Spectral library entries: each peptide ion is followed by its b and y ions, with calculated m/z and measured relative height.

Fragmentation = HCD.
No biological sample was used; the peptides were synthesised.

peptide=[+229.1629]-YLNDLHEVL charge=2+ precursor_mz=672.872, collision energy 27
132.102(1) y1
360.213(1) y3
493.269(29) b6++
497.272(4) y4
557.790(100) b7++
607.324(61) b8++
610.356(5) y5
735.387(14) b4
848.472(14) b5
985.530(3) b6

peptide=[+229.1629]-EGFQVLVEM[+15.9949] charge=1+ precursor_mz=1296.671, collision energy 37
166.053(1) y1
359.213(13) b1
416.234(14) b2
563.303(37) b3
691.361(100) b4
790.430(57) b5
903.514(33) b6
1002.582(11) b7
1131.625(3) b8

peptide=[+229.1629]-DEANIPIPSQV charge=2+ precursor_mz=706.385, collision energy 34
118.086(2) y1
246.145(20) y2
333.177(15) y3
345.197(17) b1
430.230(79) y4
474.240(10) b2
545.277(10) b3
640.366(5) y6
659.320(79) b4
772.404(100) b5
869.457(33) b6
982.541(54) b7

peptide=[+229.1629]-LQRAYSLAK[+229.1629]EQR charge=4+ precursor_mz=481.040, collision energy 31
303.178(43) y2
497.313(14) b9+++
530.819(14) y7++
531.319(29) b7++
540.328(100) b10+++
583.014(29) b11+++

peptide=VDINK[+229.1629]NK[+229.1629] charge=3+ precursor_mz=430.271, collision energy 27
215.103(17) b2
376.276(21) y1
400.247(11) b5++
424.292(38) y3++
481.313(100) y4++
490.319(32) y2
537.855(62) y5++
595.369(62) y6++

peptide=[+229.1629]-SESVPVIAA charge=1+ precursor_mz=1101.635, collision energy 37
274.176(2) y3
317.202(9) b1
446.245(34) b2
470.297(2) y5
533.277(100) b3
632.345(47) b4
729.398(10) b5
828.466(13) b6
941.551(3) b7

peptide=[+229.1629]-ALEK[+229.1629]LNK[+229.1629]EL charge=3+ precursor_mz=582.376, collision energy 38
132.102(3) y1
301.207(100) b1
414.291(55) b2
450.800(55) b4++
507.342(47) b5++
543.334(87) b3
564.363(45) b6++
601.897(84) y6++
618.402(35) y3
666.419(61) y7++
722.961(94) y8++
732.445(61) y4
845.529(37) y5
900.592(8) b4
1013.676(6) b5
1127.719(6) b6

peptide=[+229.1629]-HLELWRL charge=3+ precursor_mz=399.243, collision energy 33
132.102(1) y1
184.118(16) b1++
240.660(4) b2++
288.203(6) y2
305.182(12) b3++
367.229(100) b1
474.282(43) y3
480.313(17) b2
587.366(36) y4
609.356(12) b3
716.409(23) y5
722.440(2) b4
829.493(2) y6

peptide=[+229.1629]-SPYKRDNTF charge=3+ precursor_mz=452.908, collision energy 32
166.086(87) y1
267.134(15) y2
317.202(61) b1
488.774(42) b6++
545.796(100) b7++
577.318(14) b3
596.320(56) b8++
652.305(19) y5
780.400(14) y6

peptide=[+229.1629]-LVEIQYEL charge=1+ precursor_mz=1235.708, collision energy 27
343.254(22) b1
424.208(1) y3
442.323(35) b2
552.266(2) y4
571.365(75) b3
665.350(1) y5
684.449(83) b4
812.508(100) b5
893.461(2) y7
975.571(63) b6
1104.614(71) b7

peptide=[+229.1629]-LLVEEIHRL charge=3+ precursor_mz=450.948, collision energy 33
213.135(15) y3++
269.677(11) y4++
288.203(12) y2
334.198(2) y5++
343.254(35) b1
398.719(3) y6++
425.262(66) y3
456.338(100) b2
538.346(32) y4
555.407(51) b3
667.389(28) y5
684.449(29) b4
796.431(20) y6
813.492(20) b5
895.500(2) y7
926.576(1) b6